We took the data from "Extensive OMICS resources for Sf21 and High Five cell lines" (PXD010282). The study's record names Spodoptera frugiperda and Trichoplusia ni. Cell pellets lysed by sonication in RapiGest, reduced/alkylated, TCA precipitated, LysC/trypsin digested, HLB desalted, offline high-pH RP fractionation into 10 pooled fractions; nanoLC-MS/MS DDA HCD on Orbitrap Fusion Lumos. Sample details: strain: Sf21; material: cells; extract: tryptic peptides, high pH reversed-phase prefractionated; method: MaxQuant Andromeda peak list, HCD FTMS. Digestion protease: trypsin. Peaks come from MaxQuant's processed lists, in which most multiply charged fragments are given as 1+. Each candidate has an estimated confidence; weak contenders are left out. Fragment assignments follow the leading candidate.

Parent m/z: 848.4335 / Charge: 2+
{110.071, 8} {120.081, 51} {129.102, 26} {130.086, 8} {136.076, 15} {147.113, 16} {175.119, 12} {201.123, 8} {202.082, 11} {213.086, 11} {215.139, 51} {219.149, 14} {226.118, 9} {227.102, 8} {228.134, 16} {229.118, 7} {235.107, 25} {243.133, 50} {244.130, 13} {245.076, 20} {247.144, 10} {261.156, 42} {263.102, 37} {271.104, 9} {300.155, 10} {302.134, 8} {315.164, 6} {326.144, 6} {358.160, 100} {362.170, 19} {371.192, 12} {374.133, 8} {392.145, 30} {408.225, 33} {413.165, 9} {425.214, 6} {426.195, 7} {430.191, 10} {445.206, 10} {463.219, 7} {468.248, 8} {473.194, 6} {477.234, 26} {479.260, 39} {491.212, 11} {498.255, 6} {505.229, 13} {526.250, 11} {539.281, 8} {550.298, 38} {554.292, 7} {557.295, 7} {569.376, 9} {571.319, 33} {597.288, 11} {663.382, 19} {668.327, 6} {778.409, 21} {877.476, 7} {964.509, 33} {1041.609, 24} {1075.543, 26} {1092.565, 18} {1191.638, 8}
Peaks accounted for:
- 147.113: y1
- 261.156: y2
- 408.225: y3
- 479.260: y4
- 550.298: y5
- 663.382: y6
- 778.409: y7
- 877.476: y8
- 964.509: y9
- 1092.565: y10
- 1191.638: y11
- 243.133: b2
- 358.160: b3
- 505.229: b4
- 129.102: y1-H2O
- 130.086: y1-NH3
- 244.130: y2-NH3
- 1075.543: y10-NH3
- 215.139: a2
- 477.234: a4
- 201.123: int(DI-CO)
- 219.149: int(FV-CO)
- 228.134: int(VQ)
- 229.118: int(DI)
- 235.107: int(DF-CO)
- 245.076: int(ED)
- 247.144: int(FV)
- 263.102: int(DF)
- 300.155: int(DIA)
- 302.134: int(SVD)
- 315.164: int(VQS)
- 362.170: int(DFV)
- 371.192: int(DIAA)
- 374.133: int(EDF-H2O)
- 392.145: int(EDF)
- 430.191: int(QSVD)
- 491.212: int(EDFV)
- 120.081: imm(F)
Best candidate: IEDFVQSVDIAAFNK (prob. 0.99)
Elemental formula: C77H118N18O25
Calculated monoisotopic mass: 1694.8516 Da
Matched intensity: 77%
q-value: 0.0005
Species: Spodoptera frugiperda
Neutral mass: 1694.852 Da
Order not fixed by the main ion series: I1-E2